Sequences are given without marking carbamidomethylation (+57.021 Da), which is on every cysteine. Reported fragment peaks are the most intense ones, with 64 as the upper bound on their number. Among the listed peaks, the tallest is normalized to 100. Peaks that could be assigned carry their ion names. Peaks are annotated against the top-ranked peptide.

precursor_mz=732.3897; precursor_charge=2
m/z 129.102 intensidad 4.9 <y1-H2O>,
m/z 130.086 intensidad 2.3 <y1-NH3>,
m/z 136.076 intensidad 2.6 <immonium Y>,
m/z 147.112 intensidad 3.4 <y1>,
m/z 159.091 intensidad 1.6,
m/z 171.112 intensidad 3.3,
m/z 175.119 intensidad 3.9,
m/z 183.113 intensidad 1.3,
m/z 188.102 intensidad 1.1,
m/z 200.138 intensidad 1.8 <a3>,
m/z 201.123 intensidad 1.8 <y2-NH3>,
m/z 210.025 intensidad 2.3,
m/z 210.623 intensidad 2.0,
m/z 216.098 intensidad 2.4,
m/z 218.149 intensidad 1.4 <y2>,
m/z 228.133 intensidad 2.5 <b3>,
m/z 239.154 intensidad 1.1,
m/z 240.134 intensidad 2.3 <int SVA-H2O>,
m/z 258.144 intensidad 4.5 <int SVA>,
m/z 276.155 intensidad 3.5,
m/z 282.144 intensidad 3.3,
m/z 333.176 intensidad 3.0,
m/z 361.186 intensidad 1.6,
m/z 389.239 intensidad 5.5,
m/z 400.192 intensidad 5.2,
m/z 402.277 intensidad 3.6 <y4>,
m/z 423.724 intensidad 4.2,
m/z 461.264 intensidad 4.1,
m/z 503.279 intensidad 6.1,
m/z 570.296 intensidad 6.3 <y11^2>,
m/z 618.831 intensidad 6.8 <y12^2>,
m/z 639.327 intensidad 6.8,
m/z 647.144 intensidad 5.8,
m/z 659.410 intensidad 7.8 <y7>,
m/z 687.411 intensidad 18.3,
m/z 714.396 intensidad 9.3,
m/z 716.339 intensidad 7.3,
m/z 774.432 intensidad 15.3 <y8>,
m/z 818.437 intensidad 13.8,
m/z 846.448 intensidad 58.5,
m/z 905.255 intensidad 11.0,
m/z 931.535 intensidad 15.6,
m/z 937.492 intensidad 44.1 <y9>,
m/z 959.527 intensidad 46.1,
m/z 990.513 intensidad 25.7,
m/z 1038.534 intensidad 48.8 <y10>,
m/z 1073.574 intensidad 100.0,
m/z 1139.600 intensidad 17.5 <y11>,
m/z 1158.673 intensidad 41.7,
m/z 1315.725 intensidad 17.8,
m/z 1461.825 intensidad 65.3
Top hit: AGVPTTYDSVAALAK, probability 0.99
Mods: none | Elemental formula: C65H106N16O22 | Calculated mass: 1462.7668 Da | Bonds covered: 9 of 14 | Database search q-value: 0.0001 | From protein: SAP domain-containing protein (CHLRE_15g635650v5, A0A0M5MUP5) | Residues: 805-819 | Protein's organism: Chlamydomonas reinhardtii | Observed mass: 1462.765 Da | Residues whose order the peaks leave open: A1-V3, S9-A11, A12-L13
Likely also present: RQDGIYIINLEK (2+), giving y2 276.155, y3 389.239, b3 400.192, y4 503.279, b7 846.448, b8 959.527, b9 1073.574

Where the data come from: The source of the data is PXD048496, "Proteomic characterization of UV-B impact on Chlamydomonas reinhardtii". The material is from Chlamydomonas reinhardtii. Sample details: material: cells, membrane-enriched pellet; treatment: UV-B; time: 16 h; medium: High Salt Medium. The peptides result from digestion with trypsin. Instrument used: Q Exactive HF.